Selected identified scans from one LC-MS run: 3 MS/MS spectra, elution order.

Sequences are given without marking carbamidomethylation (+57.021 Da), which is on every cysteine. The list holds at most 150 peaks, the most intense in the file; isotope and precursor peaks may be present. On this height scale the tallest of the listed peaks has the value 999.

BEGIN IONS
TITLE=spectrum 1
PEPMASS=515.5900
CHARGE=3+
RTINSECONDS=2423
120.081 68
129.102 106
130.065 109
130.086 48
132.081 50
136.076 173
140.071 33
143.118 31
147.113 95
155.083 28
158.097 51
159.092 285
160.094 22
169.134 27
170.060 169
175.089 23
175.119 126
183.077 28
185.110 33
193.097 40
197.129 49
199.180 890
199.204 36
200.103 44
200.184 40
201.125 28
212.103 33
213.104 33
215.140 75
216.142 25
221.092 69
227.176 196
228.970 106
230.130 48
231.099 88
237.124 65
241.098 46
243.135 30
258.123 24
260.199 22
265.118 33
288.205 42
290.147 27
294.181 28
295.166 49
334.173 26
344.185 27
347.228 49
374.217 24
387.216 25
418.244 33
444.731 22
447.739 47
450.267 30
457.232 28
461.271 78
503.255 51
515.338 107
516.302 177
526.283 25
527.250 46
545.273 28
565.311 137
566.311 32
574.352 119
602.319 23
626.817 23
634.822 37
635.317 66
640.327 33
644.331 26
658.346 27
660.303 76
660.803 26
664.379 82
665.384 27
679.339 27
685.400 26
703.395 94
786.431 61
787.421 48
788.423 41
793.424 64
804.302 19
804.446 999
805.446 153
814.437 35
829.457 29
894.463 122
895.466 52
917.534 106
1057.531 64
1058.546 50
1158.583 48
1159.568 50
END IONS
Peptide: WAQTYTEVFKDR isolated at M+1
Est. probability: 0.99
Close rivals: -
Mods: none
Bonds covered: 11 of 11
Precursor neutral mass: 1543.748 Da (M+1 peak)
What each peak is: imm. F = 120.081, imm. Y = 136.076, imm. W = 159.092, imm. W 13C = 160.094, y1+ = 175.119, a2+ = 230.130, b2+ = 258.123, y2+ = 290.147, y3+ = 418.244, y7++ = 447.739, y4+ = 565.311, y4+ 13C = 566.311, y10-H2O++ = 634.822, y10-NH3++ = 635.317, y5+ = 664.379, y5+ 13C = 665.384, y11++ = 679.339, y6+ = 793.424, y7+ = 894.463, y7+ 13C = 895.466, y8+ = 1057.531, y9+ = 1158.583

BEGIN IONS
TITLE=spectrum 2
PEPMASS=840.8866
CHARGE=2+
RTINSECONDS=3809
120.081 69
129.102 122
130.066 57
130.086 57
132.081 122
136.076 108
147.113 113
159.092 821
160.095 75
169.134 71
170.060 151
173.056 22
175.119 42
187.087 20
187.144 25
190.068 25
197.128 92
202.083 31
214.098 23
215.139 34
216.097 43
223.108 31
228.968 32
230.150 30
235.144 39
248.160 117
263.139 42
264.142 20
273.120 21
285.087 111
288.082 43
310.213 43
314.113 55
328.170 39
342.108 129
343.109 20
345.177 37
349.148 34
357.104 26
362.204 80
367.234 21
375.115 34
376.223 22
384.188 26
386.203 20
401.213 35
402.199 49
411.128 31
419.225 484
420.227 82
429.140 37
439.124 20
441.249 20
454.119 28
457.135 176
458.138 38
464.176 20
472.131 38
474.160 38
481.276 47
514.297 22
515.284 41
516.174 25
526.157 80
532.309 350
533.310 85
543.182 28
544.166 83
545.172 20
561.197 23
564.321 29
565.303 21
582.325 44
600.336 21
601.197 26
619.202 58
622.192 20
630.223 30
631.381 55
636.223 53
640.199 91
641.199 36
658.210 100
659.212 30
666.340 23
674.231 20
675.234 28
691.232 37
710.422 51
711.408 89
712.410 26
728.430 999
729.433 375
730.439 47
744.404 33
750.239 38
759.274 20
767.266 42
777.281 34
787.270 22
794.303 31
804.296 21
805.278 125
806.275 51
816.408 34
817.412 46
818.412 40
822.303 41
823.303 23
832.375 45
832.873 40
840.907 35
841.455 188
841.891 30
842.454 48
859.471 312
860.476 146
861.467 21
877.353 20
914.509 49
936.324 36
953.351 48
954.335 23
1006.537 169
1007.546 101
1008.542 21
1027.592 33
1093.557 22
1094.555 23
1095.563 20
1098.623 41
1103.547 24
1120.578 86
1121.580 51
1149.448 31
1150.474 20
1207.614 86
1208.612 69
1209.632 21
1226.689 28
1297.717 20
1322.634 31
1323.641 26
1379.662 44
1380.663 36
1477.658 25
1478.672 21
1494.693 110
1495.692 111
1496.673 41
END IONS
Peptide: WN(deam)GDSNFMPVIGNTK
Est. probability: 0.99
Close rivals: -
Mods: deamidation on N2
Error: -1.6 ppm
Bonds covered: 14 of 14
Precursor neutral mass: 1679.759 Da
What each peak is: imm. F = 120.081, y1-H2O+ = 129.102, y1-NH3+ = 130.086, y1+ = 147.113, imm. W = 159.092, imm. W 13C = 160.095, internal-PV-CO = 169.134, internal-N(deam)G = 173.056, internal-PV = 197.128, internal-SN = 202.083, internal-NT = 216.097, y2-H2O+ = 230.150, y2+ = 248.160, internal-GNT = 273.120, b2-NH3+ = 285.087, internal-N(deam)GD = 288.082, internal-PVI = 310.213, internal-MPV = 328.170, b3-NH3+ = 342.108, b3-NH3+ 13C = 343.109, y3-NH3+ = 345.177, internal-SNF = 349.148, y3+ = 362.204, internal-PVIG = 367.234, internal-N(deam)GDS = 375.115, internal-IGNT = 386.203, y4-H2O+ = 401.213, y4-NH3+ = 402.199, y4+ = 419.225, y4+ 13C = 420.227, b4-NH3+ = 457.135, b4-NH3+ 13C = 458.138, internal-DSNF = 464.176, b4+ = 474.160, internal-PVIGN = 481.276, y5-H2O+ = 514.297, y5-NH3+ = 515.284, y5+ = 532.309, y5+ 13C = 533.310, b5-H2O+ = 543.182, b5-NH3+ = 544.166, b5-NH3+ 13C = 545.172, b5+ = 561.197, internal-PVIGNT = 582.325, y6+ = 631.381, b6-NH3+ = 658.210, b6-NH3+ 13C = 659.212, b6+ = 675.234, y7-H2O+ = 710.422, y7-NH3+ = 711.408, y7-NH3+ 13C = 712.410, y7+ = 728.430, y7+ 13C = 729.433, y7+ 13C2 = 730.439, b7-H2O+ = 804.296, b7-NH3+ = 805.278, b7-NH3+ 13C = 806.275, b7+ = 822.303, b7+ 13C = 823.303, precursor-NH3++ = 832.375, precursor-NH3++ 13C = 832.873, y8+ = 859.471, y8+ 13C = 860.476, b8-NH3+ = 936.324, b8+ = 953.351, y9+ = 1006.537, y9+ 13C = 1007.546, y9+ 13C2 = 1008.542, y10-NH3+ = 1103.547, y10+ = 1120.578, y10+ 13C = 1121.580, y11+ = 1207.614, y11+ 13C = 1208.612, y12+ = 1322.634, y12+ 13C = 1323.641, y13+ = 1379.662, y13+ 13C = 1380.663, y14-NH3+ = 1477.658, y14-NH3+ 13C = 1478.672, y14+ = 1494.693, y14+ 13C = 1495.692

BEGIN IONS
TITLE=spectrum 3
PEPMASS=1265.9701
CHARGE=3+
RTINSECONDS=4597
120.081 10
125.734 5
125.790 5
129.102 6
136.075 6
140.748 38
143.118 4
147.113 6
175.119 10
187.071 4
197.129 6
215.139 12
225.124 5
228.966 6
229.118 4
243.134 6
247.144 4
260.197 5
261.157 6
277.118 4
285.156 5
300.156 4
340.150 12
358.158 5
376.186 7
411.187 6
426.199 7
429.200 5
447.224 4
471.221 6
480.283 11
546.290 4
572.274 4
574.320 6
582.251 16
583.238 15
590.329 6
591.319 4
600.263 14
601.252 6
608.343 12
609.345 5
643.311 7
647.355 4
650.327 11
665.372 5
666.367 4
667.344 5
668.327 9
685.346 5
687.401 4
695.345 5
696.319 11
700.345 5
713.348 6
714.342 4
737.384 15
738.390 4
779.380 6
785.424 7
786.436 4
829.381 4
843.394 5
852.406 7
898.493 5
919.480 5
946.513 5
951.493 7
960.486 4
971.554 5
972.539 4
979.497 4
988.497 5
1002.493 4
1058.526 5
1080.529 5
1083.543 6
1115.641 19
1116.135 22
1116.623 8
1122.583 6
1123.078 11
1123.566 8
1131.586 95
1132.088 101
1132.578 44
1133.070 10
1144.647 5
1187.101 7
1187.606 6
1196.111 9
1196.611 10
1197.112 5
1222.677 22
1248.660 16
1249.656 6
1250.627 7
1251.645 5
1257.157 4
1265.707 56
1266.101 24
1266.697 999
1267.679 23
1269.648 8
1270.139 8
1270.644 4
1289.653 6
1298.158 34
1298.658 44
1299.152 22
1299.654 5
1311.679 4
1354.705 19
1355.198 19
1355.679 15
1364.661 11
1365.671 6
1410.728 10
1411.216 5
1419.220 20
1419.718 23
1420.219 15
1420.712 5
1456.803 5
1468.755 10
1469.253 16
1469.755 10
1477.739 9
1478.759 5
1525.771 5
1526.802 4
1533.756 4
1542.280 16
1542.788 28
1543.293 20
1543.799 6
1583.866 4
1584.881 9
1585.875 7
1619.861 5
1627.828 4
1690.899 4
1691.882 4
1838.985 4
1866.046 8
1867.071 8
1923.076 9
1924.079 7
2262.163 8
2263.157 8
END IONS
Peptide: EIDANGIFVEIGFEPPTEFAK(me)INGLEVDEQGYIK
Est. probability: 0.90
Close rivals: -
Mods: methylation on K21
Error: -1.2 ppm
Bonds covered: 26 of 33
Precursor neutral mass: 3794.888 Da
What each peak is: imm. F = 120.081, y1-H2O+ = 129.102, imm. Y = 136.075, y1+ = 147.113, internal-DA = 187.071, a2+ = 215.139, b2-H2O+ = 225.124, internal-ID = 229.118, b2+ = 243.134, internal-FV = 247.144, y2+ = 260.197, internal-FE = 277.118, internal-NGI = 285.156, internal-IDA = 300.156, b3-H2O+ = 340.150, b3+ = 358.158, internal-FVE = 376.186, b4-H2O+ = 411.187, b4+ = 429.200, internal-EIGF = 447.224, internal-FEPP = 471.221, y4+ = 480.283, internal-PPTEF = 572.274, b6-H2O+ = 582.251, b6-NH3+ = 583.238, y5-NH3+ = 591.319, b6+ = 600.263, y5+ = 608.343, y5+ 13C = 609.345, internal-PPTEFA = 643.311, b7-H2O+ = 695.345, b7-NH3+ = 696.319, b7+ = 713.348, y6+ = 737.384, y6+ 13C = 738.390, b8-NH3+ = 843.394, y7+ = 852.406, y16++ = 919.480, y8+ = 951.493, y9+ = 1080.529, y20-H2O++ = 1122.583, y20-NH3++ = 1123.078, y20++ = 1131.586, y20++ 13C = 1132.088, y21-H2O++ = 1187.101, y21-H2O++ 13C = 1187.606, y21++ = 1196.111, y21++ 13C = 1196.611, y21++ 13C2 = 1197.112, y11+ = 1250.627, y22++ = 1269.648, y22++ 13C = 1270.139, y22++ 13C2 = 1270.644, y23-NH3++ = 1289.653, y23++ = 1298.158, y23++ 13C = 1298.658, y23++ 13C2 = 1299.152, y23++ 13C3 = 1299.654, y24++ = 1354.705, y24++ 13C = 1355.198, y12+ = 1364.661, y12+ 13C = 1365.671, y25-NH3++ = 1410.728, y25++ = 1419.220, y25++ 13C = 1419.718, y25++ 13C2 = 1420.219, y25++ 13C3 = 1420.712, y26++ = 1468.755, y26++ 13C = 1469.253, y26++ 13C2 = 1469.755, y13+ = 1477.739, y27-NH3++ = 1533.756, y27++ = 1542.280, y27++ 13C = 1542.788, y27++ 13C2 = 1543.293, y27++ 13C3 = 1543.799, y14+ = 1619.861, y15+ = 1690.899, y20+ = 2262.163, y20+ 13C = 2263.157

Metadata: Experimental condition: organism: Metallosphaera javensis and Candidatus Micrarchaeota ARM-1; material: whole cells; treatment: co-culture with symbiont ARM-1. Digestion was done with trypsin. For these measurements the instrument was Orbitrap Exploris 480 and fragmentation was done by HCD.